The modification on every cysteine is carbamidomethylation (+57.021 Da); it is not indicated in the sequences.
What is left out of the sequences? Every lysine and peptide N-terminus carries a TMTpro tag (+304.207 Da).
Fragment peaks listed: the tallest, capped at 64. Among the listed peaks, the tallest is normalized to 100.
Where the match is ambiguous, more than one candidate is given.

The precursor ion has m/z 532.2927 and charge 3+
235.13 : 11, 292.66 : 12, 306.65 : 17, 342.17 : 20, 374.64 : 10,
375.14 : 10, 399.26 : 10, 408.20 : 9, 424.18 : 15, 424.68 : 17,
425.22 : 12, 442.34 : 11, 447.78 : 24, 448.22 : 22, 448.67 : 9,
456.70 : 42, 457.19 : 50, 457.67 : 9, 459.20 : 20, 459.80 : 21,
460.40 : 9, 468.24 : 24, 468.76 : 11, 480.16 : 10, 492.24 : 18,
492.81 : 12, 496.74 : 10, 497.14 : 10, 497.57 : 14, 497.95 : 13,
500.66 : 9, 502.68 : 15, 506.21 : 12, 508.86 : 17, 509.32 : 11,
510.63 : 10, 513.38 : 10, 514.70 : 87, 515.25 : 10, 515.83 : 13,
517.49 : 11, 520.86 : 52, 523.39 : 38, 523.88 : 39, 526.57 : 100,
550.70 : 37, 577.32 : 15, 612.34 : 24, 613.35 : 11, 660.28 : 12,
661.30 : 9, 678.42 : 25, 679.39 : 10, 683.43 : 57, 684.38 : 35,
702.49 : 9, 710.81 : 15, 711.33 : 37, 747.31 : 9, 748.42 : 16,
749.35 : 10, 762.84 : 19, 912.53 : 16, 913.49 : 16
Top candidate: HAVAPHTSISDR
Match probability: 99%
Molecular formula: C62[13C]7H112N20[15N]2O21
Mass error: +0.9 ppm
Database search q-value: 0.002
Protein match: TolB protein (KY5_0227c, A0A291Q171)
Residues: 541-552
Taxon: Streptomyces formicae
Precursor neutral mass: 1593.856 Da
Peptide ends: one end was not made by the enzyme
Residues the ladder does not order: T7-D11
Assignments:
408.20 → y7++
442.34 → b1+
457.19 → y8++
459.20 → b6++
492.24 → y9++
513.38 → b2+
526.57 → parent-H2O+++
577.32 → y5+ or y11++
612.34 → b3+
613.35 → b3+ M+1
678.42 → y6+
679.39 → y6+ M+1
683.43 → b4+
711.33 → b11++
912.53 → y8+

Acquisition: This one is from Streptomyces formicae. Conditions of this sample: material: whole-cell biomass; medium: SFM agar; time: 5 days growth. Digestion protease: trypsin. Instrument used: Orbitrap Eclipse. Fragmentation used: CID. Fragment masses are of low resolution, good to about 0.5 m/z.